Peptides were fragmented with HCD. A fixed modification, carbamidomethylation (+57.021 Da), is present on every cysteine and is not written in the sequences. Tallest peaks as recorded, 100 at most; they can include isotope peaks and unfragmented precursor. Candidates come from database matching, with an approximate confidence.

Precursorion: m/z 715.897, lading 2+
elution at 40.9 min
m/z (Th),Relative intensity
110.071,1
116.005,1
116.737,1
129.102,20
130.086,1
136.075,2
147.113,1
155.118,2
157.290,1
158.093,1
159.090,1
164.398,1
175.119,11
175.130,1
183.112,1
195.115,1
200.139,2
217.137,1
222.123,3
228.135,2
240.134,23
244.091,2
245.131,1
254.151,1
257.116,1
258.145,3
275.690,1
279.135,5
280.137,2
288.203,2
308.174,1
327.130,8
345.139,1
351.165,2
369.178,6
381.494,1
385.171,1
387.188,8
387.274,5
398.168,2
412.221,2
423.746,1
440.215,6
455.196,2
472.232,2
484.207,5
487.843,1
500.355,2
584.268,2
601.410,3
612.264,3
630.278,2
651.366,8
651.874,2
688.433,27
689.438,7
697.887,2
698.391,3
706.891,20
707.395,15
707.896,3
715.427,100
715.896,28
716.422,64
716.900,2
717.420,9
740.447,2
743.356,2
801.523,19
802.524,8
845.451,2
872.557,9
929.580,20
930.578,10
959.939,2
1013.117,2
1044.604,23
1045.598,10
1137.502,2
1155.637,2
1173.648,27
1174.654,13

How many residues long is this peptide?
Its length is 13 residues.

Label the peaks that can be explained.
mz,ion
175.119,y1+ +R
288.203,y2+ +L
387.274,y3+ +V
500.355,y4+ +I
601.410,y5+ +T
688.433,y6+ +S
801.523,y7+ +I
872.557,y8+ +A
929.580,y9+ +G
1044.604,y10+ +D
1173.648,y11+ +E
651.366,y12++ +K
258.145,b2+ +EK
387.188,b3+ +E
630.278,b6+ +DGA
743.356,b7+ +I
158.093,y1-NH3+
1155.637,y11-H2O+
240.134,b2-H2O+
369.178,b3-H2O+
484.207,b4-H2O+
612.264,b6-H2O+
706.891,prec-H2O++
715.896,prec++
244.091,internal DGA
651.874,y12++ M+1
689.438,y6+ M+1
707.395,prec-H2O++ M+1
707.896,prec-H2O++ M+2
802.524,y7+ M+1
930.578,y9+ M+1
1045.598,y10+ M+1
1174.654,y11+ M+1

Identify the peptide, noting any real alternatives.
EKEDGAISTIVLR, 99%